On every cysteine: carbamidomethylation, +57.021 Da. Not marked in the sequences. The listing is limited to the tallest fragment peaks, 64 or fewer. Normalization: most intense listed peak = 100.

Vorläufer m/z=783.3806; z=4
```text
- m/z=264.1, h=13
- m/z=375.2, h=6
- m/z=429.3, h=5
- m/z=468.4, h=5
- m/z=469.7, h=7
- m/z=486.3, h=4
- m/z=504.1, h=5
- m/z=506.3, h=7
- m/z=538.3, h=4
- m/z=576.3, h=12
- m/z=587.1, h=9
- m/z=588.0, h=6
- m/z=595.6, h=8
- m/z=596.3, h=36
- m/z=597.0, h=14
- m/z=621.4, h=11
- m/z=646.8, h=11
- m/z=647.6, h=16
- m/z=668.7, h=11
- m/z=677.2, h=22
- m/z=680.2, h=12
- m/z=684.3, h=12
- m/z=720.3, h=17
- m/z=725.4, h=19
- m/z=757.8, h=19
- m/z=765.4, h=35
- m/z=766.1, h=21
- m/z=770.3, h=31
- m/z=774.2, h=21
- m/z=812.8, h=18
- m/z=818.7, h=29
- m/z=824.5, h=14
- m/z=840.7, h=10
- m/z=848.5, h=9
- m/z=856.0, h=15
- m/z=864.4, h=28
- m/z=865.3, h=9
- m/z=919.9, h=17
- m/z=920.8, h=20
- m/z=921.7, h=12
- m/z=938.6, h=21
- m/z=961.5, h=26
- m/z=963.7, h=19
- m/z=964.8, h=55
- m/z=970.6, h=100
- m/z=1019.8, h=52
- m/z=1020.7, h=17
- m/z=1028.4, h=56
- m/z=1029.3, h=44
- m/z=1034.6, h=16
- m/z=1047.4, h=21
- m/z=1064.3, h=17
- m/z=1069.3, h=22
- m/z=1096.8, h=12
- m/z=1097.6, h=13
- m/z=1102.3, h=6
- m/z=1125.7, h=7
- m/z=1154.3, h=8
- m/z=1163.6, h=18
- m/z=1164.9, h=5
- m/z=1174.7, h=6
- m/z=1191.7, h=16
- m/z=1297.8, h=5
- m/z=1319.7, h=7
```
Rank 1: SSHIQIFDTTLR[Label:13C(6)15N(4)]DGEQTPGVNFTFDER[Label:13C(6)15N(4)]
ID confidence: 0.90
Alternative assignments: n/a
Mods: a heavy SILAC label on R12 and a heavy SILAC label on R27
Molecular formula: C123[13C]12H204N30[15N]8O47
Calculated monoisotopic mass: 3129.4906 Da
Error: +0.8 ppm
Cleavages seen: 9 of 26
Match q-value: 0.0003
From protein: 2-isopropylmalate synthase (leuA, A6QIQ3)
Species: Staphylococcus aureus
Neutral mass: 3129.493 Da
Fragment matches:
```text
- m/z=264.1, h=13, ion=none
- m/z=375.2, h=6, ion=none
- m/z=429.3, h=5, ion=y3
- m/z=468.4, h=5, ion=none
- m/z=469.7, h=7, ion=y7++
- m/z=486.3, h=4, ion=none
- m/z=504.1, h=5, ion=none
- m/z=506.3, h=7, ion=none
- m/z=538.3, h=4, ion=none
- m/z=576.3, h=12, ion=y4
- m/z=587.1, h=9, ion=none
- m/z=588.0, h=6, ion=none
- m/z=595.6, h=8, ion=none
- m/z=596.3, h=36, ion=y10++
- m/z=597.0, h=14, ion=none
- m/z=621.4, h=11, ion=none
- m/z=646.8, h=11, ion=y11++
- m/z=647.6, h=16, ion=b17+++
- m/z=668.7, h=11, ion=none
- m/z=677.2, h=22, ion=y5
- m/z=680.2, h=12, ion=none
- m/z=684.3, h=12, ion=none
- m/z=720.3, h=17, ion=none
- m/z=725.4, h=19, ion=none
- m/z=757.8, h=19, ion=none
- m/z=765.4, h=35, ion=none
- m/z=766.1, h=21, ion=none
- m/z=770.3, h=31, ion=none
- m/z=774.2, h=21, ion=none
- m/z=812.8, h=18, ion=none
- m/z=818.7, h=29, ion=none
- m/z=824.5, h=14, ion=y6
- m/z=840.7, h=10, ion=none
- m/z=848.5, h=9, ion=none
- m/z=856.0, h=15, ion=b15++
- m/z=864.4, h=28, ion=none
- m/z=865.3, h=9, ion=none
- m/z=919.9, h=17, ion=b16++
- m/z=920.8, h=20, ion=none
- m/z=921.7, h=12, ion=none
- m/z=938.6, h=21, ion=y7
- m/z=961.5, h=26, ion=b17-H2O++
- m/z=963.7, h=19, ion=none
- m/z=964.8, h=55, ion=none
- m/z=970.6, h=100, ion=b17++
- m/z=1019.8, h=52, ion=none
- m/z=1020.7, h=17, ion=none
- m/z=1028.4, h=56, ion=none
- m/z=1029.3, h=44, ion=none
- m/z=1034.6, h=16, ion=none
- m/z=1047.4, h=21, ion=b19++
- m/z=1064.3, h=17, ion=none
- m/z=1069.3, h=22, ion=none
- m/z=1096.8, h=12, ion=b20++
- m/z=1097.6, h=13, ion=none
- m/z=1102.3, h=6, ion=none
- m/z=1125.7, h=7, ion=none
- m/z=1154.3, h=8, ion=b21++
- m/z=1163.6, h=18, ion=none
- m/z=1164.9, h=5, ion=none
- m/z=1174.7, h=6, ion=none
- m/z=1191.7, h=16, ion=y10
- m/z=1297.8, h=5, ion=none
- m/z=1319.7, h=7, ion=none
```

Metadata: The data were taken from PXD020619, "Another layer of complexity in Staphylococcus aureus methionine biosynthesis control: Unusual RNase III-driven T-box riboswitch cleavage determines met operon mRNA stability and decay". Sampled organism(s): Staphylococcus aureus subsp. aureus str. Newman. Experimental condition: strain: Newman; material: cells; medium: chemically defined medium without methionine; treatment: methionine addition after methionine deprivation; dose: 10 mM methionine. Proteolysis was carried out with trypsin. Fragment m/z values are accurate only to about 0.5.